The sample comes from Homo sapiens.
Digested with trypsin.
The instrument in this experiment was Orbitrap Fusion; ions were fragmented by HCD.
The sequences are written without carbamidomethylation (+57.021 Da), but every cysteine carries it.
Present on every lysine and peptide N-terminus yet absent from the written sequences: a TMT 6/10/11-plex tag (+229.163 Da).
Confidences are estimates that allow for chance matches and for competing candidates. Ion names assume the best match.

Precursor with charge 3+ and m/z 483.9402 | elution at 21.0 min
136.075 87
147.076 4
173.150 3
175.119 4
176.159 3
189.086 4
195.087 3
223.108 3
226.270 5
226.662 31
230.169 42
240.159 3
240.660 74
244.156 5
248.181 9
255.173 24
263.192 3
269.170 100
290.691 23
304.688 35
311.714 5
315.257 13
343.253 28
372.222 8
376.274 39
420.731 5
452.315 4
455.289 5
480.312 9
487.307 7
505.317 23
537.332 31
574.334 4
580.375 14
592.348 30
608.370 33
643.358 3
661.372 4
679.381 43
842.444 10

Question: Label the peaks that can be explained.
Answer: imm. Y (136.075); internal HG (195.087); tag ion (230.169); b2²⁺ (240.660); y2-H2O²⁺ (244.156); b3²⁺ (269.170); b4²⁺ (304.688); a1 (315.257); b1 (343.253); y1 (376.274); b6-H2O²⁺ (420.731); a2 (452.315); b2 (480.312); y2-H2O (487.307); y2 (505.317); b3 (537.332); y3-H2O (574.334); a4 (580.375); y3 (592.348); b4 (608.370); y4-H2O (661.372); y4 (679.381); y5 (842.444)

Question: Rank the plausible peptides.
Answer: IHGAYSSEK [99%]

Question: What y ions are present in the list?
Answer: y1, y2, y3, y4 and y5.